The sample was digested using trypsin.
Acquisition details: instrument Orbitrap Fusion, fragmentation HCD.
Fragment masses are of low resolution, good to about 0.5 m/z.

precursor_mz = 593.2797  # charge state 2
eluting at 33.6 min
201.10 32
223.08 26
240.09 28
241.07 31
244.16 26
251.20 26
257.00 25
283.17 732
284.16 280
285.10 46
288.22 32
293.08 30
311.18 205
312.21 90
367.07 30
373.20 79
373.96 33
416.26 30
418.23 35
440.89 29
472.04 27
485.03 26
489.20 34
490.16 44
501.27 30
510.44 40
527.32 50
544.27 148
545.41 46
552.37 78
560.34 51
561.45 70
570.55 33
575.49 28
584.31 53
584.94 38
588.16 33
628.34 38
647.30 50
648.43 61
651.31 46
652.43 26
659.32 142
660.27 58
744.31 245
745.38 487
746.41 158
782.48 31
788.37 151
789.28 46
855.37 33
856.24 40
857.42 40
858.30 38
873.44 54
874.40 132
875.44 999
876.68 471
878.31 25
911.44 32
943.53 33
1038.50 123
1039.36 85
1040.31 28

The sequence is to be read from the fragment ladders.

The neutral mass of the precursor (m/z 593.2797, 2+) is 1184.545 Da.

y series | from C-terminus | start H2O + H+ (19.018):
y2 288.22: +269.20 = a gap, perhaps L/I + R
y3 416.26: +128.04 = K/Q
y4 544.27: +128.01 = K/Q
y5 659.32: +115.05 = D
y6 788.37: +129.05 = E
y7 875.44: +87.07 = S
y8 1038.50: +163.06 = Y
Gap between the last y ion and the whole peptide (MH+): 147.05 = F

These steps get as far as FYSED(K/Q)(K/Q)<269.20>, leaving the gaps open.

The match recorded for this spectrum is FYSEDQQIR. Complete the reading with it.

- IR: calculated 269.185, observed 269.20
Peptide mass: 1184.546 Da (calculated).

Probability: 99%
Identified fragments: 283.17 is a2, 288.22 is y2, 293.08 is b2-H2O, 311.18 is b2, 416.26 is y3, 544.27 is y4, 545.41 is y4 M+1, 584.31 is precursor-H2O²⁺, 659.32 is y5, 660.27 is y5 M+1, 788.37 is y6, 789.28 is y6 M+1, 857.42 is y7-H2O, 875.44 is y7, 1038.50 is y8, 1039.36 is y8 M+1